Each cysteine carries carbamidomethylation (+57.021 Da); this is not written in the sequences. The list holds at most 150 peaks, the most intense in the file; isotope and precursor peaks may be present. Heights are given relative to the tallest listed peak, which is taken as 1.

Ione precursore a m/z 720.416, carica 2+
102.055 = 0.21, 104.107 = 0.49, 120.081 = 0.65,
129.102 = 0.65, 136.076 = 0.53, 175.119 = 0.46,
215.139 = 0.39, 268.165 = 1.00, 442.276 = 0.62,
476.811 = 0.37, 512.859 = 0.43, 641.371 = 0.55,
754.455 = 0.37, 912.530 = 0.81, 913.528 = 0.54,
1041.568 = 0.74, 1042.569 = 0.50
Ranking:
1) ATILEGTLAQPLGR: strong, 90%
Formula: C63H110N18O20
Share of listed intensity explained: 66%
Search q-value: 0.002
Measured neutral mass: 1438.817 Da
Residues whose order the peaks leave open: A1-L4, G6-T7, A9-Q10, P11-G13
Peak labels: 175.119 [y1 +R], 442.276 [y4 +PLG], 641.371 [y6 +AQ], 754.455 [y7 +L], 912.530 [y9 +GT], 1041.568 [y10 +E], 268.165 [b3-18], 215.139 [internal TI], 102.055 [immonium E], 913.528 [y9 iso1], 1042.569 [y10 iso1]

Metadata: The biological source of the sample is Rattus norvegicus. Conditions of this sample: method: nanoLC-MS/MS, data-dependent acquisition, label-free. Cleaved with trypsin.